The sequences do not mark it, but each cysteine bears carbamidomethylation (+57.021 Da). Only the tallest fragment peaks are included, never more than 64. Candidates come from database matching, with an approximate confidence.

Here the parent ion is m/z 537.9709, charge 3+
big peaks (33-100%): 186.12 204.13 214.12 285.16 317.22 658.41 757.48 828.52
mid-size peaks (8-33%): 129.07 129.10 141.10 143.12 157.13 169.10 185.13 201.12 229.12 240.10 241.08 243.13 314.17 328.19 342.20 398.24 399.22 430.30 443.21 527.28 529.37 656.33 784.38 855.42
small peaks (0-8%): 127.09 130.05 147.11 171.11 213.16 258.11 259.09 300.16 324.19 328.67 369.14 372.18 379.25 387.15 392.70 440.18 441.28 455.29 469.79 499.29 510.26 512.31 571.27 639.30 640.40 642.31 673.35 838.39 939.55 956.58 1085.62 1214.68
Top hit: NVALEEQAVEVLLGK, probability 0.99
Cleavages seen: 13 of 14; Source protein: Trigger factor (tig, Q7N0L2); Position in protein: 400-414; Taxon: Photorhabdus laumondii
Matched peaks:
147.11  y1
204.13  y2
317.22  y3
430.30  y4
529.37  y5
658.41  y6
757.48  y7
379.25  y7^2
828.52  y8
956.58  y9
1085.62  y10
214.12  b2
285.16  b3
398.24  b4
527.28  b5
656.33  b6
784.38  b7
855.42  b8
129.10  y1-H2O
640.40  y6-H2O
939.55  y9-NH3
469.79  y9-H2O^2
510.26  b5-NH3
639.30  b6-NH3
838.39  b8-NH3
186.12  a2
499.29  a5
143.12  int. VA-CO
157.13  int. AL-CO
171.11  int. VA
185.13  int. AL
201.12  int. VE-CO
213.16  int. VL
229.12  int. VE
240.10  int. EQ-H2O
241.08  int. EE-H2O
243.13  int. LE
258.11  int. EQ
259.09  int. EE
300.16  int. AVE
314.17  int. ALE
324.19  int. EVL-H2O
328.19  int. VEV
342.20  int. EVL
369.14  int. EEQ-H2O
372.18  int. LEE
387.15  int. EEQ
399.22  int. AVEV
441.28  int. VEVL
443.21  int. ALEE
455.29  int. EVLL

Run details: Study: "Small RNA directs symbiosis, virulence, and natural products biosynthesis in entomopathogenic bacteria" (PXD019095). Sample species: Photorhabdus laumondii. Digestion protease: trypsin. Data were collected on Q Exactive.